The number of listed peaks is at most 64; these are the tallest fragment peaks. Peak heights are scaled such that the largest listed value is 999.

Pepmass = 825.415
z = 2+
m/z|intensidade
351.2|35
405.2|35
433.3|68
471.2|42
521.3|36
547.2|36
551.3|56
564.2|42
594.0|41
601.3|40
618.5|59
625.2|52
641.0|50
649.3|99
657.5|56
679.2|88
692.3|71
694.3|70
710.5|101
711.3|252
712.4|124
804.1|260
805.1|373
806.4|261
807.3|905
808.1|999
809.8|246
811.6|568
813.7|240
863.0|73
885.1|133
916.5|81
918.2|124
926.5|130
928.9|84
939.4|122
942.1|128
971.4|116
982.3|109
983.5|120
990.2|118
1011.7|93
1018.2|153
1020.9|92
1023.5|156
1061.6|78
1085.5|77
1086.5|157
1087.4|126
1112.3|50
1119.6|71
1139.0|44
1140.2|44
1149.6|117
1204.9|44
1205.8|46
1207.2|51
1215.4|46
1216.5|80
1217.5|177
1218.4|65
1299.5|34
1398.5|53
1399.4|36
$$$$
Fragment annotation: y3 +VTK(+4) at 351.2 | y5 +SL at 551.3 | y6 +C(cam) at 711.3 | y8 +FI at 971.4 | y9 +D at 1086.5 | y10 +M at 1217.5 | b4 at 433.3 | b5 +M at 564.2 | b6 +D at 679.2 | b8 +FI at 939.4 | b11 +C(cam)SL at 1299.5 | b12 +V at 1398.5 | y6-NH3 at 694.3 | y7-H2O at 806.4 | y7-NH3 at 807.3 | b7-H2O at 808.1 | a4 at 405.2 | y6 M+1 at 712.4 | y9 M+1 at 1087.4 | y10 M+1 at 1218.4 | b12 M+1 at 1399.4
Possible sequences: {"DLGFMDFIC(cam)SLVTK(+4)": "very high, 99%"}
PTMs: carbamidomethylation on C9 and a SILAC label on K14
Chemical formula: C74H112[2H]4N16O22S2
Intensity explained: 45%
Bonds covered: 7 of 13
Protein: HEAT repeat-containing protein 1 (HEATR1, Q9H583)
Species: Homo sapiens

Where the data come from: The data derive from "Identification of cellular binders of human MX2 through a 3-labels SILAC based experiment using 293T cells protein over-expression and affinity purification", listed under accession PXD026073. The material is from Homo sapiens. Experimental condition: strain: 293T; material: cell lysate; extract: streptavidin affinity purification. Peptides were generated by digestion with trypsin. Mass spectrometer used: LTQ Orbitrap Velos. The fragment scans are low resolution (about ±0.5 m/z).